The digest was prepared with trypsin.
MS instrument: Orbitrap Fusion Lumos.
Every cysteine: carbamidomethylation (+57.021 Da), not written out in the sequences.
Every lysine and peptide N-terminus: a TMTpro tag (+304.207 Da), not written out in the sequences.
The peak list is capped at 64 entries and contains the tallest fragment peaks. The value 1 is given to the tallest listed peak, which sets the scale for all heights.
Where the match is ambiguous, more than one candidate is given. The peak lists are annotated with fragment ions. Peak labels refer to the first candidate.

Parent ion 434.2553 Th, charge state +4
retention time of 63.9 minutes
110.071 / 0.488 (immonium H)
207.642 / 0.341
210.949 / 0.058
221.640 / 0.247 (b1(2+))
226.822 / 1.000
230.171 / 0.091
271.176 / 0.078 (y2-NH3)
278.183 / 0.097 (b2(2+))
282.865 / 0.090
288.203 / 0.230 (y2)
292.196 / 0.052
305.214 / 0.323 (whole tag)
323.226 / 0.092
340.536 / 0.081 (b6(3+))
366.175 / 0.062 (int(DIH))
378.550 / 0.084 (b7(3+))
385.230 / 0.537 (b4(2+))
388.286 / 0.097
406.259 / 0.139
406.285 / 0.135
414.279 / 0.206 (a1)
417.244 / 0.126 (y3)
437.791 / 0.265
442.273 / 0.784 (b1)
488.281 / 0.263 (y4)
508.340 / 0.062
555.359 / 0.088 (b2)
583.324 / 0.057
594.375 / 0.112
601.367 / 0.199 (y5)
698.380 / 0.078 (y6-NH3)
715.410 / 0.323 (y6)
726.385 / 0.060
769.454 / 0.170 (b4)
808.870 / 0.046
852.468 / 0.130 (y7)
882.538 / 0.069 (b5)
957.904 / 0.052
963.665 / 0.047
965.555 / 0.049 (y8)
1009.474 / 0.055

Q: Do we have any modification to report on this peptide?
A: None.

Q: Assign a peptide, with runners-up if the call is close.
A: HIVDIHNLAELR, probability 0.99

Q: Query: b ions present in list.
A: b1, b2, b4, b5, b6 and b7.

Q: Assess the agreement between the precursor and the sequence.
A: +0.7 ppm, based on a calculated m/z of 434.2550.

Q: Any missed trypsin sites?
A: Missed sites: 0.

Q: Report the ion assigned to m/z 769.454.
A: m/z: 769.454 | Ion: b4 | Description: the first 4 residues (HIVD), charge 1+